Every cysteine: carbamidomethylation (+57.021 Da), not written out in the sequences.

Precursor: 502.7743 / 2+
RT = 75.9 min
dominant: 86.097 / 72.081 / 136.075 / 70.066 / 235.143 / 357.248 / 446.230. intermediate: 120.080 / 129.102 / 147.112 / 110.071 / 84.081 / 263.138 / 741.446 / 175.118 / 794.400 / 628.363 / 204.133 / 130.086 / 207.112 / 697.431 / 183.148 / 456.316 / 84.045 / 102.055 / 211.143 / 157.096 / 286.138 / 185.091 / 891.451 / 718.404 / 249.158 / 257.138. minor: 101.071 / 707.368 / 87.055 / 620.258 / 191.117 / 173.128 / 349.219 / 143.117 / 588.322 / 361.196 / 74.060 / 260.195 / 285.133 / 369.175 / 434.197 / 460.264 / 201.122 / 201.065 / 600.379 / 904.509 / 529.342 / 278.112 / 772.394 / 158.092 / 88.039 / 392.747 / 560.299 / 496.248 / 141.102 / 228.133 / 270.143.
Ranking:
#1 IPSFNIEGK | 99%
Chemical formula: C46H73N11O14; Mass error: +0.2 ppm; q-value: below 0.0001; Protein's organism: Sparus aurata; Precursor neutral mass: 1003.534 Da; Order taken from the database: N5-E7
Fragment ions: 147.112 [y1] | 204.133 [y2] | 560.299 [y5] | 707.368 [y6] | 794.400 [y7] | 891.451 [y8] | 446.230 [y8++] | 211.143 [b2] | 129.102 [y1-H2O] | 130.086 [y1-NH3] | 183.148 [a2] | 70.066 [immonium P] | 84.045 [immonium E-H2O] | 84.081 [immonium K-NH3] | 86.097 [immonium L/I] | 87.055 [immonium N] | 102.055 [immonium E] | 120.080 [immonium F]
Probable second peptide in the scan: VYLGDVPLK (2+), giving 260.195 [y2] | 263.138 [b2] | 357.248 [y3] | 456.316 [y4] | 628.363 [y6] | 741.446 [y7] | 904.509 [y8]

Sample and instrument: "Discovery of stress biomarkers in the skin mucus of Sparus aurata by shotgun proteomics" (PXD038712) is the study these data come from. Sample from Sparus aurata. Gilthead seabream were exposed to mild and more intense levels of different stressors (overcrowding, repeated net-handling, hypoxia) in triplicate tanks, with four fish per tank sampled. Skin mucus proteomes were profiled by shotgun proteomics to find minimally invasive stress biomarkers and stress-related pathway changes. Experimental condition: material: skin mucus; treatment: hypoxia. Proteolysis was carried out with trypsin. Spectra were acquired on Q Exactive.